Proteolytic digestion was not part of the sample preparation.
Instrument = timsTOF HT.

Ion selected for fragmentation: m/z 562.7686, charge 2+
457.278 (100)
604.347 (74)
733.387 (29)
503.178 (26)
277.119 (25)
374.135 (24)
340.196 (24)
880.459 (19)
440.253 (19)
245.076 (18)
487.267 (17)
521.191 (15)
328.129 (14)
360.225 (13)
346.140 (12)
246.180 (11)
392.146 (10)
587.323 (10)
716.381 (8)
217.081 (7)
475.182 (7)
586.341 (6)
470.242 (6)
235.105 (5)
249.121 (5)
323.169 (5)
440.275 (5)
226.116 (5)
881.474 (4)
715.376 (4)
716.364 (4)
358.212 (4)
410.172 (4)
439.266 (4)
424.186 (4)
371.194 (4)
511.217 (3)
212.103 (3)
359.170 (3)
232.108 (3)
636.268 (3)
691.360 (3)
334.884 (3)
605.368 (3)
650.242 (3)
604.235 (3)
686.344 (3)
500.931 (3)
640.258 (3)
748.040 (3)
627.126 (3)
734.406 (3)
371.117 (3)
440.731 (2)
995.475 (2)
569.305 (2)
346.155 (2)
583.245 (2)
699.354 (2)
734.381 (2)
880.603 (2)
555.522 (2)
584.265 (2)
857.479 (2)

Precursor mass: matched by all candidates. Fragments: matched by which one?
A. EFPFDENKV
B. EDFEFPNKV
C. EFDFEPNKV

B, EDFEFPNKV.

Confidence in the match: 99%
Fragment annotation: int(PN) at 212.103; a2 at 217.081; b2 at 245.076; y2 at 246.180; int(FE) at 277.119; int(PNK) at 340.196; int(FPN) at 359.170; y3 at 360.225; b3-H2O at 374.135; b3 at 392.146; int(FEF) at 424.186; y4-H2O at 439.266; y4-NH3 at 440.253; y7++ at 440.731; y4 at 457.278; int(FPNK) at 487.267; b4-H2O at 503.178; b4 at 521.191; y5-NH3 at 587.323; y5 at 604.347; b5-H2O at 650.242; y6-H2O at 715.376; y6-NH3 at 716.364; y6 at 733.387; y7 at 880.459; y8 at 995.475